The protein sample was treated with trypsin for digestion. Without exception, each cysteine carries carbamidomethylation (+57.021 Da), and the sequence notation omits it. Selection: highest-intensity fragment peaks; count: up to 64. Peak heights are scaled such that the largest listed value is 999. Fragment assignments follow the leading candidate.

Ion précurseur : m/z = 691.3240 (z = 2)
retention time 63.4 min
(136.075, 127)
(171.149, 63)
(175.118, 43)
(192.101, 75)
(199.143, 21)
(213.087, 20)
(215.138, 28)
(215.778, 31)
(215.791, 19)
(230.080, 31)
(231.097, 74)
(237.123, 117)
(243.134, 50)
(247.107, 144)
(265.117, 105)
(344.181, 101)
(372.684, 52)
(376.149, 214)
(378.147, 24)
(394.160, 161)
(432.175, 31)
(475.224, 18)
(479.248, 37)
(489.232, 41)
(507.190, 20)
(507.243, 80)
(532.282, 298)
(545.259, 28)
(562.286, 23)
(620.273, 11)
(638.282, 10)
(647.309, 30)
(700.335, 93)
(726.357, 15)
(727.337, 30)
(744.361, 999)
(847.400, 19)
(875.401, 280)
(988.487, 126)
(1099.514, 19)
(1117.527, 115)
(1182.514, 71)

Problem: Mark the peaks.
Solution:
744.361 y7
532.282 y5
875.401 y8
376.149 b3-H2O
394.160 b3
247.107 b2-H2O
136.075 immonium Y
988.487 y9
237.123 a2
1117.527 y10
265.117 b2
344.181 internal TEL
507.243 b4
231.097 internal TE
372.684 y7 2+
243.134 internal EL
175.118 y1
489.232 b4-H2O
479.248 a4
647.309 y6
727.337 y7-NH3
215.138 internal EL-CO
213.087 internal PD
1099.514 y10-H2O
475.224 internal TELM
726.357 y7-H2O
620.273 b5-H2O
638.282 b5

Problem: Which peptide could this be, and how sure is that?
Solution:
1) YTELMPDGTAQR	99%